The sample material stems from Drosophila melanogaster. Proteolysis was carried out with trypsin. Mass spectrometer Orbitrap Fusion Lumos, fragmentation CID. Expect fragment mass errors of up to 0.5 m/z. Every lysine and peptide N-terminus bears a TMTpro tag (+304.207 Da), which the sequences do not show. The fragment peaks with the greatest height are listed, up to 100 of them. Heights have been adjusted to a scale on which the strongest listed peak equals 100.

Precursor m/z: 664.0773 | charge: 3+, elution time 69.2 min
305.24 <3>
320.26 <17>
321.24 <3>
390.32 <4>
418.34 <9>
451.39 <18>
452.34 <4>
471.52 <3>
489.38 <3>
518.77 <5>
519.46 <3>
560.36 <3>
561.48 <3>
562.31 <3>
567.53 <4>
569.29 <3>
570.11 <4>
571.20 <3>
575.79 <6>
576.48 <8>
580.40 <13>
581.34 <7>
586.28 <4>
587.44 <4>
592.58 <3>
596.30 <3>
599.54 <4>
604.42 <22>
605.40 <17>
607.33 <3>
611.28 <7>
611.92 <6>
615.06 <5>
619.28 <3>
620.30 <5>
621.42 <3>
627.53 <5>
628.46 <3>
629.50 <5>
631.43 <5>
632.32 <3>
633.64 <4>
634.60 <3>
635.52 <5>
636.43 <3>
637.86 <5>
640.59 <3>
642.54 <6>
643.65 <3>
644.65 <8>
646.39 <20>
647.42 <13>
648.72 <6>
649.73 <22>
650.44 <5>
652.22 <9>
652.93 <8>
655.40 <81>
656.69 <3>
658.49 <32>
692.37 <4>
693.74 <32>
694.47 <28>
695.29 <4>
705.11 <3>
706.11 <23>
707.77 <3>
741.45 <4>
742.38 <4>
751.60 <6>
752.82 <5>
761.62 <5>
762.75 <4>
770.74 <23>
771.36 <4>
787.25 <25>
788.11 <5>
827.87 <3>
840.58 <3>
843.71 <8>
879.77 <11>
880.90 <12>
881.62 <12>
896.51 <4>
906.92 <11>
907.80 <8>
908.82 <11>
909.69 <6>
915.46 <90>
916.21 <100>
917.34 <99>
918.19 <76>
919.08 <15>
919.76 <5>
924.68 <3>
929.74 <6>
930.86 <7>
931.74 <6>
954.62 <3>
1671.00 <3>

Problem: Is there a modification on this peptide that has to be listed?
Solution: No, there is none to report.

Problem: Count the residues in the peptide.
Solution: 9 amino acid residues.

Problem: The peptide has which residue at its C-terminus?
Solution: K, that is, lysine.

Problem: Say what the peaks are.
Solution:
y1	451.39
y2	580.40
y4	840.58
y5	954.62
y7 2+	751.60
y8 2+	787.25
b1	418.34
b2	489.38
b3	604.42
b6 2+	649.73
b7 2+	706.11
b8 2+	770.74
a1	390.32
y3 or y6 2+	693.74
parent-H2O 3+	658.49
y1 isotope	452.34

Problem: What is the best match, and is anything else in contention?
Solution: IADKNFLEK (confident, 99%)

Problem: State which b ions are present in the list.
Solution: b1, b2, b3, b6, b7 and b8.

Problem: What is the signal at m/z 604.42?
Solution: Ion b3 is the peak at m/z 604.42: the first 3 residues (IAD), charge 1+.